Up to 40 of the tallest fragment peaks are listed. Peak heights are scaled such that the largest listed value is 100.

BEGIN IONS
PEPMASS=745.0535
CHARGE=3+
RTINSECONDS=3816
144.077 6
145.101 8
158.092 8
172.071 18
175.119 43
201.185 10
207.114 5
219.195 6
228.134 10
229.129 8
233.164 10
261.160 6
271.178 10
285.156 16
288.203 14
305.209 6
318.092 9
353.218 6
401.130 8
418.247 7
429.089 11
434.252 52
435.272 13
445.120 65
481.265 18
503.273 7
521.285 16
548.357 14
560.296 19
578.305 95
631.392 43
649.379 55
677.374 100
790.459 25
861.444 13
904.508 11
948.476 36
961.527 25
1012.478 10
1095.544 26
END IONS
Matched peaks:
175.119,y1
288.203,y2
435.272,y3
548.357,y4
1012.478,y8
434.252,b1
521.285,b2
578.305,b3
677.374,b4
790.459,b5
904.508,b6
961.527,b7
158.092,y1-NH3
271.178,y2-NH3
418.247,y3-NH3
631.392,y5-CH4SO
861.444,y7-CH4SO
948.476,y8-CH4SO
1095.544,y9-CH4SO
503.273,b2-H2O
560.296,b3-H2O
649.379,a4
144.077,internal-NG-CO
172.071,internal-NG
228.134,internal-IN
233.164,internal-LF-CO
261.160,internal-LF
285.156,internal-ING
318.092,internal-SDD
305.209,tag ion
Best hit: [iTRAQ8plex]-ESGVINGLFSDDM[Oxidation]LFLR
Estimated probability: 0.99
Also possible: none
Calculated mass: 2232.1403 Da; Backbone bonds with an ion: 12 of 16; Protein: WD repeat domain 47 (Wdr47, G3V9M3); Precursor neutral mass: 2232.139 Da; Stretches of unproven order: L8-F9, S10-M13

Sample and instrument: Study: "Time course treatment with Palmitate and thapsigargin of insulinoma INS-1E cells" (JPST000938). Organism: Rattus rattus. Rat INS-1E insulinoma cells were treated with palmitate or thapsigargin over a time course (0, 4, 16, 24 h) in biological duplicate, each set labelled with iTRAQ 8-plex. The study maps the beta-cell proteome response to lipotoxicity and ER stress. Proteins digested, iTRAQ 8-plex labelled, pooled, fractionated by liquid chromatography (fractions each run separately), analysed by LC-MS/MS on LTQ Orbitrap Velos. The sample: material: INS-1E insulinoma cells; strain: INS-1E. The proteins had been digested by trypsin. Instrument: LTQ Orbitrap Velos, HCD.